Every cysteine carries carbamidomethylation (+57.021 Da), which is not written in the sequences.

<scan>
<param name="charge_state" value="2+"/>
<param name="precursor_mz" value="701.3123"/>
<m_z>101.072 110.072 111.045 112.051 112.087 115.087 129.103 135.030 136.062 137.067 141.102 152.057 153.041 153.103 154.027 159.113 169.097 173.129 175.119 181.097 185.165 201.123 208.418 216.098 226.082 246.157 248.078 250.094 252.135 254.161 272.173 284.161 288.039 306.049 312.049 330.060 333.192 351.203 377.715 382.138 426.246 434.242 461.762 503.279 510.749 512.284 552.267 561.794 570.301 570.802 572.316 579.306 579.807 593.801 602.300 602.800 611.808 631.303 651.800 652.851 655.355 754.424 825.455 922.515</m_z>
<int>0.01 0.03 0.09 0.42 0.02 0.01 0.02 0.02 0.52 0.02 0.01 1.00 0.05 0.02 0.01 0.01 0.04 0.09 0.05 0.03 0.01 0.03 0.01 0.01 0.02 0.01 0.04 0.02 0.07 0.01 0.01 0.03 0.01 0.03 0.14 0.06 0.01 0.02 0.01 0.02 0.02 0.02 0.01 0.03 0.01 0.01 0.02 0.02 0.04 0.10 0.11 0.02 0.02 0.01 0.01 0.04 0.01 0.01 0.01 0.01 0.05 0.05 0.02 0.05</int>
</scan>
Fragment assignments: 175.119 (y1) | 246.157 (y2) | 572.316 (y5) | 510.749 (y9++) | 201.123 (b2) | 382.138 (b3) | 655.355 (y6-H3PO4) | 754.424 (y7-H3PO4) | 377.715 (y7-H3PO4++) | 825.455 (y8-H3PO4) | 922.515 (y9-H3PO4) | 461.762 (y9-H3PO4++) | 552.267 (y10-H3PO4++) | 284.161 (b3-H3PO4) | 173.129 (a2) | 101.072 (Q immonium) | 112.087 (R-NH3 immonium)
Plausible peptides:
#1 TVT(+79.97)PAVT(+79.97)PTQAR: 0.90
#2 T(+79.97)VTPAVT(+79.97)PTQAR: 0.05
Localization is not certain.
Calculated monoisotopic mass: 1400.6102 Da | Precursor error: -0.1 ppm | Matched intensity: 16% | Cleavages seen: 5 of 11 | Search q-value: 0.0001 | Organism: Neurospora crassa

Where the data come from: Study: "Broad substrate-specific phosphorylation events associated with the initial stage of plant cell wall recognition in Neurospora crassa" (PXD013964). Sample organism: Neurospora crassa. Enzyme: trypsin. Data acquired on Q Exactive.